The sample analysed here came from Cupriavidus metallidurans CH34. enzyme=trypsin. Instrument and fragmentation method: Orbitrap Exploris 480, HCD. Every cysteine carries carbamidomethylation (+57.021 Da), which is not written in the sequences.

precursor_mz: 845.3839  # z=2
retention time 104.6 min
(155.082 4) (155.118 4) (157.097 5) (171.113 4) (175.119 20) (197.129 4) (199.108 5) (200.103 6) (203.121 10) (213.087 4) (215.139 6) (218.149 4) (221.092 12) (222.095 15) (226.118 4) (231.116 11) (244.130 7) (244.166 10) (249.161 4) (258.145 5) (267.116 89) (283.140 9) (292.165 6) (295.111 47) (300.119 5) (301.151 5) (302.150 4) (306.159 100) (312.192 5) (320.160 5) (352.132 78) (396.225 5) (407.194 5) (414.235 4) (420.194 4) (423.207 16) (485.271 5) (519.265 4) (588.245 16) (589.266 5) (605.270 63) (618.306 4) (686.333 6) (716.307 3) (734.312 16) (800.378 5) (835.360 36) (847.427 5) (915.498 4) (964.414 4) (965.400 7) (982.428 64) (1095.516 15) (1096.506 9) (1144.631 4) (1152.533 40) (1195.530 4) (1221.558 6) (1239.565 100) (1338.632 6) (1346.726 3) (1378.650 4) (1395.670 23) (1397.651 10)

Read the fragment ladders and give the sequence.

Precursor m/z = 845.3839, charge = 2+, neutral mass = 1688.753 Da.

y ions read from the C-terminal end; the starting point is water plus a proton (19.018):
y1 175.119: +156.101 = R
y2 306.159: +131.040 = M
y ion 605.270: +299.111 = residues not identified by this step
y ion 734.312: +129.042 = E
y ion 835.360: +101.048 = T
y ion 982.428: +147.068 = F
y ion 1095.516: +113.088 = L/I
y ion 1152.533: +57.017 = G
y ion 1239.565: +87.032 = S
y ion 1338.632: +99.067 = V
Interval from the last y ion to the full peptide (MH+): 351.13 = residues not identified by this step

The b-ion series, read from the N-terminus, with a start of 1.007 (one proton):
b2 295.111: +294.104 = a mass that would fit F + M(+15.99), or M + Y
b3 352.132: +57.021 = G

These steps get as far as [gap 294.104]GVSGLFTE[gap 299.111]MR, leaving the gaps open. I and L are not distinguished.

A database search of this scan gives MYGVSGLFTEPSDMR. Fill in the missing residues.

294.104 Da is MY, whose residues add up to 294.104.
299.111 Da is PSD, whose residues add up to 299.112.
Calculated mass 1688.754 Da; observed 1688.753 Da.

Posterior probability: 99%
Fragment assignments:
175.119  y1+
306.159  y2+
605.270  y5+
734.312  y6+
835.360  y7+
982.428  y8+
1095.516  y9+
1152.533  y10+
1239.565  y11+
1338.632  y12+
295.111  b2+
352.132  b3+
588.245  y5-NH3+
716.307  y6-H2O+
964.414  y8-H2O+
965.400  y8-NH3+
1221.558  y11-H2O+
267.116  a2+
157.097  GV internal
171.113  GL internal
221.092  YG internal
226.118  GVS-H2O internal
244.130  GVS internal
258.145  SGL internal
300.119  PSD internal
301.151  GVSG internal
320.160  YGV internal
407.194  YGVS internal